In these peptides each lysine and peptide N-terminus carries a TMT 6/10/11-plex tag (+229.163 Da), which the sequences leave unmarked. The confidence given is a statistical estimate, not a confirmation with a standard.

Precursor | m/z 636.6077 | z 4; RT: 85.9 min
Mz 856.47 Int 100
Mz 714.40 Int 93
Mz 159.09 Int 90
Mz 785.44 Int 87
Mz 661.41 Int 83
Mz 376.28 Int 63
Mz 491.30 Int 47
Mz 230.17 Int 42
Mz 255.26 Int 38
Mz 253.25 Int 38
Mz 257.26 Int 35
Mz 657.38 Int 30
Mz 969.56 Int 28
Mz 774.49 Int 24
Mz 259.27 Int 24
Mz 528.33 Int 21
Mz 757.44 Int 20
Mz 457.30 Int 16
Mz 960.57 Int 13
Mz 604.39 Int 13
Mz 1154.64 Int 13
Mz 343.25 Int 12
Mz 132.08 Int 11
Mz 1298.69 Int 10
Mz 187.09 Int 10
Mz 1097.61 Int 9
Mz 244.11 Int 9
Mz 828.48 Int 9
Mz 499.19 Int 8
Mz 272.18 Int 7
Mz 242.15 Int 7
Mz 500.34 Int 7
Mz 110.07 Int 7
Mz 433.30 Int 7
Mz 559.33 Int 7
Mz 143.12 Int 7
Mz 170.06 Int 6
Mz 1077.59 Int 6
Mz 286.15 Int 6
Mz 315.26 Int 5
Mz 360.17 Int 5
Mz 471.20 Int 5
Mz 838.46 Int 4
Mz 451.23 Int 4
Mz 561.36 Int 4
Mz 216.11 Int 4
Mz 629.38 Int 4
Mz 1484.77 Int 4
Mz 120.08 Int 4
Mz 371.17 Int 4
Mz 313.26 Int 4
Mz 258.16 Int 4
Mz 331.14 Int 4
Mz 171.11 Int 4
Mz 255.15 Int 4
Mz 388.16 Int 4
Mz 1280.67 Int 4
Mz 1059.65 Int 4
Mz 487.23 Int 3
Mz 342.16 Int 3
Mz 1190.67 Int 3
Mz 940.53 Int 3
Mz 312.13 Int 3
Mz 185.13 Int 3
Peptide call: INAEGAALQGSGWVWLGLDK - 0.99
Elemental formula: C111[13C]8H185N27[15N]2O32 | Matched intensity: 78% | Bonds covered: 18 of 19 | From protein: Superoxide dismutase (KIW84_052142, A0A9D5AH16) | Location: 155-174 | Order not shown by the fragments: S11-G12
Assigned peaks: int(LG-CO) at 143.12, W immonium at 159.09, int(LG) at 171.11, int(AL) at 185.13, int(GW-CO) at 216.11, whole tag at 230.17, int(LQ) at 242.15, int(GW) at 244.11, int(WV-CO) at 258.16, int(WV) at 286.15, a1 at 315.26, int(SGW) at 331.14, b1 at 343.25, y1 at 376.28, int(GSGW) at 388.16, b2 at 457.30, y2 at 491.30, a3 at 500.34, b3 at 528.33, y3 at 604.39, a4 at 629.38, b4 at 657.38, y4 at 661.41, b5 at 714.40, a6 at 757.44, y5 at 774.49, b6 at 785.44, a7 at 828.48, b7-H2O at 838.46, b7 at 856.47, y6 at 960.57, b8 at 969.56, y7 at 1059.65, b9 at 1097.61, b10 at 1154.64, b12 at 1298.69, b13 at 1484.77

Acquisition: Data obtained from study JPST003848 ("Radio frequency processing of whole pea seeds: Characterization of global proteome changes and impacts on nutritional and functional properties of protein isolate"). Material from Lathyrus oleraceus subsp. oleraceus was analysed. Sample details: material: seed protein isolate. Digest: trypsin. The instrument was Q Exactive.